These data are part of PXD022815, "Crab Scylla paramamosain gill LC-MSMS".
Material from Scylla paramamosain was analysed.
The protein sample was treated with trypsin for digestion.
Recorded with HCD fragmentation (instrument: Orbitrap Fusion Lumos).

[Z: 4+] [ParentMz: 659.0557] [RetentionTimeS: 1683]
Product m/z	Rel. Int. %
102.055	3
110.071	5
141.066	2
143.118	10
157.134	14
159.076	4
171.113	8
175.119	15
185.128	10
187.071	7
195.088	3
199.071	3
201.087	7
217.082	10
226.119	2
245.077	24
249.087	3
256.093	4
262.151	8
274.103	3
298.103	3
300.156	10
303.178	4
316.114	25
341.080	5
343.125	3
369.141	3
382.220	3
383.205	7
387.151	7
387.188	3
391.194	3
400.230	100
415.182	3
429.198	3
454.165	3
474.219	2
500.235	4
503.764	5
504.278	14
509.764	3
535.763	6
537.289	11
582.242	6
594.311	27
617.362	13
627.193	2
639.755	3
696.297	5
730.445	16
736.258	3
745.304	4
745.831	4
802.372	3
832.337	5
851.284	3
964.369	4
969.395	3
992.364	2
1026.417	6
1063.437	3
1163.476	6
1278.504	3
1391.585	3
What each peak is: 175.12 = y1 +R, 303.18 = y2 +Q, 400.23 = y3 +P, 537.29 = y4 +H, 594.31 = y5 +G, 745.30 = y6 +C[Trioxidation], 832.34 = y7 +S, 969.40 = y8 +H, 1026.42 = y9 +G, 1163.48 = y10 +H, 582.24 = y10^2, 1278.50 = y11 +D, 639.76 = y11^2, 1391.59 = y12 +L, 696.30 = y12^2, 745.83 = y13^2 +V, 802.37 = y14^2 +L, 185.13 = b2 +LA, 300.16 = b3 +D, 429.20 = b4 +E, 500.24 = b5 +A, 382.22 = y3-18, 383.21 = y3-17, 157.13 = a2, 141.07 = internal-AS-18, 143.12 = internal-AV-28, 159.08 = internal-AS, 171.11 = internal-AV, 187.07 = internal-AD, 195.09 = internal-HG, 199.07 = internal-SE-18, 201.09 = internal-EA, 217.08 = internal-SE, 226.12 = internal-PQ, 245.08 = internal-DE, 256.09 = internal-GSE-18, 274.10 = internal-GSE, 298.10 = internal-ADE-18, 316.11 = internal-ADE, 387.15 = internal-ADEA, 387.19 = internal-GSEL, 415.18 = internal-DEAV, 102.06 = immonium E, 110.07 = immonium H
Assignment: LADEAVASGSELVLDHGHSC[Trioxidation]GHPQR [fairly high, 90%]
Mods: trioxidation on C20
Elemental formula: C107H169N35O41S
Monoisotopic mass: 2632.1936 Da
Explained intensity: 79%
Backbone bonds with an ion: 18 of 24